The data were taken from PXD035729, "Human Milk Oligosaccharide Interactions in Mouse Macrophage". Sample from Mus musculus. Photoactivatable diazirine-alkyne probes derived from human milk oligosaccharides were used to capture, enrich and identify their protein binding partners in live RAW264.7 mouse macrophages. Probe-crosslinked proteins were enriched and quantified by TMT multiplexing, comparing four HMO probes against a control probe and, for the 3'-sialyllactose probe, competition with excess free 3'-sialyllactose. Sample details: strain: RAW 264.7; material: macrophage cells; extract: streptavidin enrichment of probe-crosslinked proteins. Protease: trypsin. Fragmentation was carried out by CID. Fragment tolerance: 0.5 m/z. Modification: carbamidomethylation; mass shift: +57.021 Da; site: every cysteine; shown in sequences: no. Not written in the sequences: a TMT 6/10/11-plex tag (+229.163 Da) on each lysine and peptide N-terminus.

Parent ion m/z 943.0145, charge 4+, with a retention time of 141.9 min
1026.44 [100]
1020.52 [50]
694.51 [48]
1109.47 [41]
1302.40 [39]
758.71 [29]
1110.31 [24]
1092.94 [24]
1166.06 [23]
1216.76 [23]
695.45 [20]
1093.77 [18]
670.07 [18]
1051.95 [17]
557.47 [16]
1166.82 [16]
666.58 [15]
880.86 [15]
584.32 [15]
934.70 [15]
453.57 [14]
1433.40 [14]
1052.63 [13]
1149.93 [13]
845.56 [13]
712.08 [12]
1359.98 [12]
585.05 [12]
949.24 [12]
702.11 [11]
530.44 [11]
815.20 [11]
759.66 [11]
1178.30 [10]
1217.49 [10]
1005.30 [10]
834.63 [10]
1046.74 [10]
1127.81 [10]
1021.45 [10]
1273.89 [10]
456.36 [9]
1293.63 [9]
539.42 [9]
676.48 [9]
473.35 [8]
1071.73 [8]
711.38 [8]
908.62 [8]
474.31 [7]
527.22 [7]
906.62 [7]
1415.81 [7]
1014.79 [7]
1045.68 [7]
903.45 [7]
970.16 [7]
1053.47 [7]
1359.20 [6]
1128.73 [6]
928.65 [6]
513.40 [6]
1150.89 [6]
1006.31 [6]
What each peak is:
845.56	y8
1045.68	y10 +LS
758.71	y12++ +IK
815.20	y13++ +L
880.86	y14++ +M
1051.95	y17++ +NDI
1109.47	y18++ +D
1166.06	y19++ +L
1359.20	y23++
906.62	y23+++
456.36	b2 +II
557.47	b3 +T
694.51	b4 +H
453.57	b6++ +PN
1052.63	b7 +F
584.32	b8++ +N[Deamidated]
670.07	b10++ +GN
834.63	b13++ +TLD
949.24	b15++ +ND
1127.81	b18++ +IML
539.42	b3-H2O
676.48	b4-H2O
695.45	b4 isotope
1053.47	b7 isotope
Top candidate: IITHPNFN[Deamidated]GNTLDNDIMLIKLSSPATLNSR, probability 45%; else IITHPN[Deamidated]FNGNTLDNDIMLIKLSSPATLNSR, probability 30%; else IITHPNFNGNTLDN[Deamidated]DIMLIKLSSPATLNSR, probability 10%; else IITHPNFNGN[Deamidated]TLDNDIMLIKLSSPATLNSR, probability 10%
Positional isomers that this scan does not fully resolve.
Protein: Trypsin (P00761)
Species: Sus scrofa
Measured neutral mass: 3768.029 Da